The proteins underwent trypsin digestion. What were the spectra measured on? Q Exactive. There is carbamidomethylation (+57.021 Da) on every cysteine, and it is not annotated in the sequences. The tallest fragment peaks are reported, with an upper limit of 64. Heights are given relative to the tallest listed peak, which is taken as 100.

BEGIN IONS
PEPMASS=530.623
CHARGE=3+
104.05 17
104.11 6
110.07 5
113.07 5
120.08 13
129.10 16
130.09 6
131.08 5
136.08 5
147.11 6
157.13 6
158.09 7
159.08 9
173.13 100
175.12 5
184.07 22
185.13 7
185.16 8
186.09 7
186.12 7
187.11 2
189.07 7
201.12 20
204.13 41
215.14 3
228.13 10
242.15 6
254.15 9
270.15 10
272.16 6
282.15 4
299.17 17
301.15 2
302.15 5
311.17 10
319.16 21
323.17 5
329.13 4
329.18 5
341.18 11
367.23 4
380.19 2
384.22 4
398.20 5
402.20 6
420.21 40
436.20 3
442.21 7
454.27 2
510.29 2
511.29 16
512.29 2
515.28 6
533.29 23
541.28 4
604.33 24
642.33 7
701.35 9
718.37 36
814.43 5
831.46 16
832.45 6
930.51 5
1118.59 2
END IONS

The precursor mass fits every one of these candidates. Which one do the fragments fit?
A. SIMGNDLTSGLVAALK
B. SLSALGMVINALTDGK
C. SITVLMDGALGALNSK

B

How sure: 0.99
Explained peaks:
- 104.05: imm M
- 129.10: y1-H2O+
- 130.09: y1-NH3+
- 131.08: int(SA-CO)
- 147.11: y1+
- 157.13: int(AL-CO)
- 158.09: int(NA-CO)
- 159.08: int(SA)
- 173.13: a2+
- 185.13: int(AL)
- 186.09: int(NA)
- 186.12: y2-H2O+
- 187.11: y2-NH3+
- 189.07: int(GM)
- 201.12: b2+
- 204.13: y2+
- 215.14: int(LT)
- 228.13: int(IN)
- 242.15: int(ALG)
- 254.15: int(LSA-H2O)
- 270.15: b3-H2O+
- 272.16: int(LSA)
- 299.17: int(INA)
- 301.15: y3-H2O+
- 302.15: int(LGM)
- 319.16: y3+
- 329.18: int(SALG)
- 341.18: b4-H2O+
- 402.20: y4-H2O+
- 420.21: y4+
- 454.27: b5-H2O+
- 511.29: b6-H2O+
- 515.28: y5-H2O+
- 533.29: y5+
- 604.33: y6+
- 642.33: b7-H2O+
- 701.35: y7-NH3+
- 718.37: y7+
- 814.43: y8-NH3+
- 831.46: y8+
- 1118.59: y11+